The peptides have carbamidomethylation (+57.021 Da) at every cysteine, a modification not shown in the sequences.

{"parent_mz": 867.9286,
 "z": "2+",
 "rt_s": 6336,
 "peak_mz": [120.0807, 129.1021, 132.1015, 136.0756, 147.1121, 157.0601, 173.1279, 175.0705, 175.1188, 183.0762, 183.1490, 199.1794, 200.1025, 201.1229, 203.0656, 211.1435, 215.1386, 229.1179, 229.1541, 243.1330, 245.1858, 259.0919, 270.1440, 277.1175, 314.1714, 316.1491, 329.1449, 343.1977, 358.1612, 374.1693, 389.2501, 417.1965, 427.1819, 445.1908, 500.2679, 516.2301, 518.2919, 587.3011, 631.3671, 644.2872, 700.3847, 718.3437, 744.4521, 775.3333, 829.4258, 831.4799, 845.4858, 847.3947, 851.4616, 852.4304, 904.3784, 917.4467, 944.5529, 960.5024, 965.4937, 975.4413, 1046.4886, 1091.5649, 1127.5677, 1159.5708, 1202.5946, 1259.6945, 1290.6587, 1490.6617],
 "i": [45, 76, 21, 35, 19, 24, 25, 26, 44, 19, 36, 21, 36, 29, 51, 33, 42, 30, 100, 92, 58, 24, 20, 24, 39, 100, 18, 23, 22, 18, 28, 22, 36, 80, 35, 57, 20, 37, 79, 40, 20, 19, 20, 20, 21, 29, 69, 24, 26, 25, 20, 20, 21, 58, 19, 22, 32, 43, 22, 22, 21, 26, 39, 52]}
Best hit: SDLEAQMESLKEELL
Assignment confidence: almost certain
Modifications: none | Formula: C73H123N17O29S | Theoretical neutral mass: 1733.8393 Da | Precursor error: +1.9 ppm | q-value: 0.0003 | Protein match: Keratin, type I cuticular Ha3-II (KRT33B, Q14525) | Protein's organism: Homo sapiens | Precursor neutral mass: 1733.843 Da | Residues whose order the peaks leave open: S1-D2, K11-E13
Peak annotations:
- 316.1491: b3+
- 445.1908: b4+
- 631.3671: y5+
- 245.1858: y2+
- 516.2301: b5+
- 1490.6617: b13+
- 203.0656: b2+
- 1091.5649: y9+
- 644.2872: b6+
- 1290.6587: y11+
- 314.1714: internal LEA
- 427.1819: b4-H2O+
- 500.2679: internal LKEE
- 831.4799: y7+
- 175.0705: a2+
- 417.1965: a4+
- 358.1612: internal DLE
- 1202.5946: y10-NH3+
- 132.1015: y1+
- 744.4521: y6+
- 775.3333: b7+
- 904.3784: b8+
- 329.1449: internal EAQ

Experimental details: Biological source: Homo sapiens. The protease here was trypsin. Peptides were fragmented with HCD and the spectra were recorded on Q Exactive.